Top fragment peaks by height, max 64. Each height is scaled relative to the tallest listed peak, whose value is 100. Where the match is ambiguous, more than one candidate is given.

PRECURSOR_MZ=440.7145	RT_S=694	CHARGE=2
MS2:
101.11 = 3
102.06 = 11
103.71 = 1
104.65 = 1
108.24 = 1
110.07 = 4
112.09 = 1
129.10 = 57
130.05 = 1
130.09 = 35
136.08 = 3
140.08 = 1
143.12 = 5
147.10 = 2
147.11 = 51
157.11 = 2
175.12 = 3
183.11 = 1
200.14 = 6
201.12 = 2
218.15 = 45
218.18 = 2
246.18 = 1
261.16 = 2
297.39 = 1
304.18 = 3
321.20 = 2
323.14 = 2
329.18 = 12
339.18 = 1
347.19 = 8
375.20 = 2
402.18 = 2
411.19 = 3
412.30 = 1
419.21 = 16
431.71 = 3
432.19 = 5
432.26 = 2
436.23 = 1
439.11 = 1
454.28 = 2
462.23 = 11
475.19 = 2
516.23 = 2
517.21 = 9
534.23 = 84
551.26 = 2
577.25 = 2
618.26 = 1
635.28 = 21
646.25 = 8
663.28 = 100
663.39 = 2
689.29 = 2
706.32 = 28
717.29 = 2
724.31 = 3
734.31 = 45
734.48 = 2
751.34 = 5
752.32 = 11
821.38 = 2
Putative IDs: {"RFDDEAK": "99%"}
Formula: C37H57N11O14; Monoisotopic mass: 879.4086 Da; Error: +6.6 ppm; Matched intensity: 85%; Cleavages seen: 5 of 6; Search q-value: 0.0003; Source protein: Hydrogenase (C3Y92_00585, A0A4P6HHI9); Protein positions: 31-37; Measured neutral mass: 879.414 Da
Labelled peaks: 663.28 is b5; 534.23 is b4; 129.10 is y1-H2O; 147.11 is y1; 218.15 is y2; 734.31 is b6; 130.09 is y1-NH3; 706.32 is a6; 635.28 is a5; 419.21 is b3; 329.18 is y3-H2O; 102.06 is immonium E; 517.21 is b4-NH3; 646.25 is b5-NH3; 347.19 is y3; 200.14 is y2-H2O; 431.71 is precursor-H2O++; 304.18 is b2; 101.11 is immonium K; 717.29 is b6-NH3; 402.18 is b3-NH3; 201.12 is y2-NH3; 323.14 is b5-H2O++; 577.25 is y5; 112.09 is immonium R-NH3

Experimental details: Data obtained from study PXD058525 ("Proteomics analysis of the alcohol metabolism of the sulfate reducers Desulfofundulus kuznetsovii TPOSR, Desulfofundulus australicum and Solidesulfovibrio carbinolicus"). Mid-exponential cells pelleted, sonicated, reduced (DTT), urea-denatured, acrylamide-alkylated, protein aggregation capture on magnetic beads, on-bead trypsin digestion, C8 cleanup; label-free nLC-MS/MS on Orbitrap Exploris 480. Sample details: material: cells; genotype: wild type; treatment: electron donor: methanol; dose: 20 mM; medium: sulfate basal medium with cobalt and vitamin B12; time: mid-exponential phase. Protein digestion was performed with trypsin. Mass spectrometer: Orbitrap Exploris 480. Fragmentation method: HCD.